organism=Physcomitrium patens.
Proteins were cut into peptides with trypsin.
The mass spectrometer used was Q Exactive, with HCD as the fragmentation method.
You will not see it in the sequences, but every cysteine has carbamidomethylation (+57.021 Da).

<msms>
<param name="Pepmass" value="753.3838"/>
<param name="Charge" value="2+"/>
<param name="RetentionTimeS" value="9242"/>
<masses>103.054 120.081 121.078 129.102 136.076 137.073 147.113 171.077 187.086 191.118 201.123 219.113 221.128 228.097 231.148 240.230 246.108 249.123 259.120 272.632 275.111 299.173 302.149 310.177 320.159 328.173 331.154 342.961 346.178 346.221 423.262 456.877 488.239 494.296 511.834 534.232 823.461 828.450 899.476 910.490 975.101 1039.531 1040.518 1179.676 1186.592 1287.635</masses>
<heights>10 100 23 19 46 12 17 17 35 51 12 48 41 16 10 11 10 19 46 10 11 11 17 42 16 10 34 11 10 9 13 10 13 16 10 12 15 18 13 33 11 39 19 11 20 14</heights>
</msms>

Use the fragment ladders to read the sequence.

The precursor is at m/z 753.3838, its charge is 2+, and its neutral mass is 1504.753 Da.

y series, read from the C-terminus, beginning at water plus a proton (19.018):
y1 147.113: +128.095 = K
y2 310.177: +163.064 = Y
y3 423.262: +113.085 = L/I
y4 494.296: +71.034 = A
y ion 823.461: +329.165 = an unread stretch
y ion 910.490: +87.029 = S
y ion 1039.531: +129.041 = E
y ion 1186.592: +147.061 = F
y ion 1287.635: +101.043 = T
Whole peptide (MH+) minus the last y ion: 218.13 = a gap (could be A + F, in either order)

b ladder, read from the N-terminal end, beginning with a proton (1.007):
b2 219.113: +218.106 = a gap (could be A + F, in either order)
b3 320.159: +101.046 = T

Sequence with mass gaps: [218.106]TFES[329.165]ALYK. Read L as L or I.

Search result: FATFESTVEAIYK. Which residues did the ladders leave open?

The gap of 218.106 is FA, calculated 218.106.
The gap of 329.165 is TVE, calculated 329.159.
Its calculated mass is 1504.745 Da, and the precursor gives 1504.753.

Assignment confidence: confident, 99%
Peaks accounted for:
ion	m/z
y_1	147.113
y_2	310.177
y_3	423.262
y_4	494.296
y_7	823.461
y_8	910.490
y_9	1039.531
y_10	1186.592
y_11	1287.635
b_2	219.113
b_3	320.159
y_1-18	129.102
b_3-18	302.149
a_2	191.118
int. TV	201.123
int. TF-28	221.128
int. TF	249.123
imm F	120.081
imm Y	136.076